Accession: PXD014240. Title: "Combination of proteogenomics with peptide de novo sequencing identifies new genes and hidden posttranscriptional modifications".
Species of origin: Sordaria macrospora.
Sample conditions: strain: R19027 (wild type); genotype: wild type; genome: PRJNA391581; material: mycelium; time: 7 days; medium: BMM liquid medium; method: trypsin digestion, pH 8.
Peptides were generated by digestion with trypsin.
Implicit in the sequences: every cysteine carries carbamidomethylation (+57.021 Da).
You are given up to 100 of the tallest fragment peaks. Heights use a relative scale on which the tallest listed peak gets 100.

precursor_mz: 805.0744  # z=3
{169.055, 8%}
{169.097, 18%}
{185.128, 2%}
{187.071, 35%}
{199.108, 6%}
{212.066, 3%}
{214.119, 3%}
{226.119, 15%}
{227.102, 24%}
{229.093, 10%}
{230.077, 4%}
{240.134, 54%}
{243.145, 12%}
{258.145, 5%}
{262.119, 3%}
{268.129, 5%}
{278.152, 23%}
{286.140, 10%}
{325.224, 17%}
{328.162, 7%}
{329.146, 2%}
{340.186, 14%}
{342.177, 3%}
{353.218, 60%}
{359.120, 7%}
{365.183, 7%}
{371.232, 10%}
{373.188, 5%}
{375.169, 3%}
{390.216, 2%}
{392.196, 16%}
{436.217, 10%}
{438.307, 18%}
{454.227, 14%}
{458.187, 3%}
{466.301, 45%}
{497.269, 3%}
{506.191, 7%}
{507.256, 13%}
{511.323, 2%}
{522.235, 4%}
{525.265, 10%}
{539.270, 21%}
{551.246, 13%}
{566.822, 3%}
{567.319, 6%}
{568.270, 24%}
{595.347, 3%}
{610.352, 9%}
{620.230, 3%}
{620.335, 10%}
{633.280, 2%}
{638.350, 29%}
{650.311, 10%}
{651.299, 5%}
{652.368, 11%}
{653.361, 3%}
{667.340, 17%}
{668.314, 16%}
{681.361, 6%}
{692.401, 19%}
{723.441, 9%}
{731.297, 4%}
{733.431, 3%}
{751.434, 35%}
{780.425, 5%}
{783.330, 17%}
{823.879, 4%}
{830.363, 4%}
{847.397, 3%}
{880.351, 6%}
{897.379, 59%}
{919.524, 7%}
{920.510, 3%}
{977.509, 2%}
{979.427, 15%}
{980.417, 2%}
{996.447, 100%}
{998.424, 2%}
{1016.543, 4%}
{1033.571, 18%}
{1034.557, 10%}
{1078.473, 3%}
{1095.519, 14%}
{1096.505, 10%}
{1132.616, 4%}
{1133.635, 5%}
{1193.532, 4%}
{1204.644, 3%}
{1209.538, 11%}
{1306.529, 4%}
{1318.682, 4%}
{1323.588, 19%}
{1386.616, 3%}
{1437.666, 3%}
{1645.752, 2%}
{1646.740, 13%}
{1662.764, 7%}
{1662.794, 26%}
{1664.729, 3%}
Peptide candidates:
  EGVPAALLPEINNVVNDEFNKM	firm, 99%
Chemical formula: C106H169N27O35S
Calculated monoisotopic mass: 2412.1995 Da
Share of listed intensity explained: 76%
Bond coverage: 16 of 21
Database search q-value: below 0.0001
Neutral mass: 2412.201 Da
Residues the ladder does not order: E1-G2, P4-A5, P9-I11, K21-M22
Marked peaks: 278.152 = y2; 392.196 = y3; 539.270 = y4; 668.314 = y5; 783.330 = y6; 897.379 = y7; 996.447 = y8; 1095.519 = y9; 1209.538 = y10; 1323.588 = y11; 1662.794 = y14; 187.071 = b2; 286.140 = b3; 454.227 = b5; 525.265 = b6; 638.350 = b7; 751.434 = b8; 1204.644 = b12; 1318.682 = b13; 375.169 = y3-NH3; 522.235 = y4-NH3; 880.351 = y7-NH3; 979.427 = y8-NH3; 1078.473 = y9-NH3; 1645.752 = y14-NH3; 268.129 = b3-H2O; 365.183 = b4-H2O; 436.217 = b5-H2O; 507.256 = b6-H2O; 620.335 = b7-H2O; 733.431 = b8-H2O; 258.145 = a3; 497.269 = a6; 610.352 = a7; 723.441 = a8; 169.097 = int(PA); 185.128 = int(AL); 199.108 = int(PE-CO); 214.119 = int(NV); 227.102 = int(PE); 229.093 = int(NN); 230.077 = int(ND); 240.134 = int(PAA); 243.145 = int(NK); 262.119 = int(FN); 328.162 = int(NNV); 329.146 = int(VND); 340.186 = int(LPE); 342.177 = int(INN); 353.218 = int(PAAL); 359.120 = int(NDE); 390.216 = int(FNK); 458.187 = int(VNDE); 466.301 = int(PAALL); 506.191 = int(NDEF); 568.270 = int(PEINN); 667.340 = int(PEINNV)